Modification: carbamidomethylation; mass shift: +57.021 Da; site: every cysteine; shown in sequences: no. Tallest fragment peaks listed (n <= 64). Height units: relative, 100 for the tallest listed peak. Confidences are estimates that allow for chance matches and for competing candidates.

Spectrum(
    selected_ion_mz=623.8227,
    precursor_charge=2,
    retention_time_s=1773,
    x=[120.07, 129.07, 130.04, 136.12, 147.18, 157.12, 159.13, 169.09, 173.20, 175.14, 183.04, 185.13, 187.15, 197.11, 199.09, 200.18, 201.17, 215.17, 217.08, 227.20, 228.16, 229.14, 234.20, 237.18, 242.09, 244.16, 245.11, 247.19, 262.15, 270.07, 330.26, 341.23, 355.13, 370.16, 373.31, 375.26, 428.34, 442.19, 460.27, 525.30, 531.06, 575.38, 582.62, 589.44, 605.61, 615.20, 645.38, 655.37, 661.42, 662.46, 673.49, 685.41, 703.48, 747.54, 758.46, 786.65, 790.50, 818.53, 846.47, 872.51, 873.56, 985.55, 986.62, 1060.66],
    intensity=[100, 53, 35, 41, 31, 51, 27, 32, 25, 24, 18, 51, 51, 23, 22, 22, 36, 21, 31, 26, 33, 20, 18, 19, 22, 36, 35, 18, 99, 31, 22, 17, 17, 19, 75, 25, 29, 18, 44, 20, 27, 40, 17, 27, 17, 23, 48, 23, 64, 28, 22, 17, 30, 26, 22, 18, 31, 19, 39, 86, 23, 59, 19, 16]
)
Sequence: FNINLNASPEK
ID confidence: confident
Mods: none
Chemical formula: C55H87N15O18
Calculated monoisotopic mass: 1245.6354 Da
Error: -3.6 ppm
Share of listed intensity explained: 31%
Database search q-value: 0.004
Neutral mass: 1245.631 Da
Order taken from the database: F1-N2, N6-A7, P9-E10
Interpreted peaks: y(1) (147.18), y(3) (373.31), y(4) (460.27), y(6) (645.38), y(7) (758.46), y(8) (872.51), y(9) (985.55), b(2) (262.15), b(3) (375.26), y(1)-H2O (129.07), b(2)-H2O (244.16), a(2) (234.20), y(8) 13C (873.56), y(9) 13C (986.62)

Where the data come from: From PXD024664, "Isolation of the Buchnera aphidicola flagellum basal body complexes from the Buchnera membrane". Taxonomy: Buchnera aphidicola str. APS (Acyrthosiphon pisum). Experimental condition: strain: APS (symbiont of Acyrthosiphon pisum); material: Buchnera cells isolated from pea aphids; host: Acyrthosiphon pisum line LSR1, 4th instar. Enzymatic digestion was performed using trypsin. Recorded on Orbitrap Fusion. Low-resolution MS/MS; allow 0.5 m/z on fragment masses.